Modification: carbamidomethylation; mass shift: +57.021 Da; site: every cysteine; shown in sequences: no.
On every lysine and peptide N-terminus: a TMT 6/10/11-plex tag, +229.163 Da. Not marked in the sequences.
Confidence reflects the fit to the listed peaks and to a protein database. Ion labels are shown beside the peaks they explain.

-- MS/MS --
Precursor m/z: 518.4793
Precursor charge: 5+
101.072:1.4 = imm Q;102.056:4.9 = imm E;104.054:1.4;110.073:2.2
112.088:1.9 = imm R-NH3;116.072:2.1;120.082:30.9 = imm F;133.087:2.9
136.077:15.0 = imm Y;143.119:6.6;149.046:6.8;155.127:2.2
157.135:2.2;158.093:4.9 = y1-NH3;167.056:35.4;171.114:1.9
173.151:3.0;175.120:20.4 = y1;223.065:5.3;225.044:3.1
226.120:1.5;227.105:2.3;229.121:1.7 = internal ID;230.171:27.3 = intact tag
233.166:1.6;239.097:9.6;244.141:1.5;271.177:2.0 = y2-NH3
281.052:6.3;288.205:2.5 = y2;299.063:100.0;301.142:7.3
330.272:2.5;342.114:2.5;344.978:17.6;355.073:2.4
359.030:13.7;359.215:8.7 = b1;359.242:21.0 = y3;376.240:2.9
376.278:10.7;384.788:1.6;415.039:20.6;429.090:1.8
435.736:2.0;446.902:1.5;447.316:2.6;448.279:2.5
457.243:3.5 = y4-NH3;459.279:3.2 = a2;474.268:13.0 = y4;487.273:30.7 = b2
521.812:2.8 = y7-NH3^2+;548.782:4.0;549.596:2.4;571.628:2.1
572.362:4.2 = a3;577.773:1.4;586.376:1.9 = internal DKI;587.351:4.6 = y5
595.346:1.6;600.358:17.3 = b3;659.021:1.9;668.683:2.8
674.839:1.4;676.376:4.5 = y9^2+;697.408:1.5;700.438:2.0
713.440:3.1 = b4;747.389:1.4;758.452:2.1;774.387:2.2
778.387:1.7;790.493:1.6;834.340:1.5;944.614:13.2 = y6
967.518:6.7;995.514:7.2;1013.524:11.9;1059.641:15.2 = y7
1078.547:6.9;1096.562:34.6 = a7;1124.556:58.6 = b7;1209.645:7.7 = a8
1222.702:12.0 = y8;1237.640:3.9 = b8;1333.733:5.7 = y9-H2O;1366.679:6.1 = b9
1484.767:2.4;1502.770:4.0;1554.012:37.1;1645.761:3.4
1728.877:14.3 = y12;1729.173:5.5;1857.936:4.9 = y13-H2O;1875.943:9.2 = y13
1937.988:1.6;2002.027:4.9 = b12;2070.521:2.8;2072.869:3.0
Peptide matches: {"EQIIFPEIEYDKIDALR with a calcium ion in place of two protons (+37.947 Da); the site is not settled": "strong"}
Protein's organism: Cupriavidus necator
Precursor neutral mass: 2587.360 Da

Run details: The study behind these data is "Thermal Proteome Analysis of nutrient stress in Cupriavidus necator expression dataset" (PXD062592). Source species: Cupriavidus necator H16. Recorded for this sample: strain: H16; material: cells. The peptides result from digestion with trypsin. Run on Q Exactive. Note that fragments of known charge are reported as if singly charged.